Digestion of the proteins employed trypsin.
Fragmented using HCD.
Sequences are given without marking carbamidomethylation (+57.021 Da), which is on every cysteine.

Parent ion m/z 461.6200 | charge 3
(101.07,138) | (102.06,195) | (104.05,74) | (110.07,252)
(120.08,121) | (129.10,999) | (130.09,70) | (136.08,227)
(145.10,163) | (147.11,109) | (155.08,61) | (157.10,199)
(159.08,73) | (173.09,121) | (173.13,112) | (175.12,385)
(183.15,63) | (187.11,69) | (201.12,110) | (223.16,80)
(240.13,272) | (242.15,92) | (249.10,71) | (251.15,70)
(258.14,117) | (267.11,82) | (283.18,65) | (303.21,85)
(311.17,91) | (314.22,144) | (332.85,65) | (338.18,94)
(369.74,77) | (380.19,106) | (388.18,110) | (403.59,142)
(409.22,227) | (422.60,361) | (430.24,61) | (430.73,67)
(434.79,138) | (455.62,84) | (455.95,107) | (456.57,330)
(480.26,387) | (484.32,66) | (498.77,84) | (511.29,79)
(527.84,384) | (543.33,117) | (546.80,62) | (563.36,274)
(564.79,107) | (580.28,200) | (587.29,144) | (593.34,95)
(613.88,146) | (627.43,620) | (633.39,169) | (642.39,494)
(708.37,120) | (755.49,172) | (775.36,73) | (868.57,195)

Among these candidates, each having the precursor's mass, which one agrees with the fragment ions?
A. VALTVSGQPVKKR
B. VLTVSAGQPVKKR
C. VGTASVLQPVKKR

Select C (VGTASVLQPVKKR). The number of matched b and y ions is 6 for A, 6 for B and 14 for C.

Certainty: confident, 99%
What each peak is: y(1)+ = 175.12; y(2)+ = 303.21; y(5)+ = 627.43; y(5)++ = 314.22; y(6)+ = 755.49; y(7)+ = 868.57; y(7)++ = 434.79; y(8)++ = 484.32; y(9)++ = 527.84; y(10)++ = 563.36; y(11)++ = 613.88; y(12)++ = 642.39; b(2)+ = 157.10; b(3)+ = 258.14; y(6)-NH3++ = 369.74; y(12)-H2O++ = 633.39; b(3)-H2O+ = 240.13; b(4)-H2O+ = 311.17; a(2)+ = 129.10; parent-H2O+++ = 455.62; int TA-CO = 145.10; int TA-H2O = 155.08; int GT = 159.08; int TA = 173.09; int SV = 187.11; int LQ = 242.15; imm(Q) = 101.07; parent-H2O+++ isotope = 455.95